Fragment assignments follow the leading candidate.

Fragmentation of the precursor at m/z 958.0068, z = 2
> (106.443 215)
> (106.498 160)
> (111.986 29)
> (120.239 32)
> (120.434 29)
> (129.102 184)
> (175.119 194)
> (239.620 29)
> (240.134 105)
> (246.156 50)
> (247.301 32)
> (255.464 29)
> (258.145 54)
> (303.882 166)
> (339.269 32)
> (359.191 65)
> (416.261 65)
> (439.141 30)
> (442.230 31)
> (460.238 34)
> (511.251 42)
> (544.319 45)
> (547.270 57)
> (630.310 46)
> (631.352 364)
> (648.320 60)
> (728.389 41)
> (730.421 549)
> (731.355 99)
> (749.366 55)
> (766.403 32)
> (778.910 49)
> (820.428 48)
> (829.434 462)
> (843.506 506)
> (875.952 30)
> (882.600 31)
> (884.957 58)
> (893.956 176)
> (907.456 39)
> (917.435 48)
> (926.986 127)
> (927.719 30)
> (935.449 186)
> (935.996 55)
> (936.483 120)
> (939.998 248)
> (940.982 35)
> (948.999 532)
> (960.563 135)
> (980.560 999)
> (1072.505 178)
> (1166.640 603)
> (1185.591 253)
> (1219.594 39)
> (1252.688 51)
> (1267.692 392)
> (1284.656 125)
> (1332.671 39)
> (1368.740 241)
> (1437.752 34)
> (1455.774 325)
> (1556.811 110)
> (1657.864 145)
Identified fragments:
y1: 175.119
b2-18: 240.134
y2: 246.156
b2: 258.145
b3: 359.191
y4: 416.261
b4-18: 442.230
b4: 460.238
y5: 544.319
b5: 547.270
b6-18: 630.310
y6: 631.352
b6: 648.320
y13^2+: 728.389
y7: 730.421
b7-18: 731.355
b7: 749.366
y14^2+: 778.910
y15-18^2+: 820.428
y15^2+: 829.434
y8: 843.506
y16-18^2+: 884.957
y16^2+: 893.956
a8: 907.456
b8-18: 917.435
b8: 935.449
prec-18^2+: 948.999
y9: 980.560
b9: 1072.505
y10: 1166.640
b10: 1185.591
y11: 1267.692
b11: 1284.656
y12: 1368.740
y13-18: 1437.752
y13: 1455.774
y14: 1556.811
y15: 1657.864
Putative peptide: KETTSTTWHIVSQAVAR
Match probability: 99%
Modified residues: none; Chemical formula: C83H135N25O27; Precursor mass error: +1.6 ppm; Intensity explained: 79%; Backbone bonds with an ion: 15 of 16; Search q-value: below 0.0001; Protein: Titin (TTN, Q8WZ42); Neutral mass: 1913.999 Da

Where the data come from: Sample source (organism): Homo sapiens. Experimental condition: material: right atrium biopsy; clinical group: mitral valve regurgitation; fraction: 5. Protein cleavage by trypsin. Tandem mass spectra were obtained on Q Exactive by means of HCD fragmentation.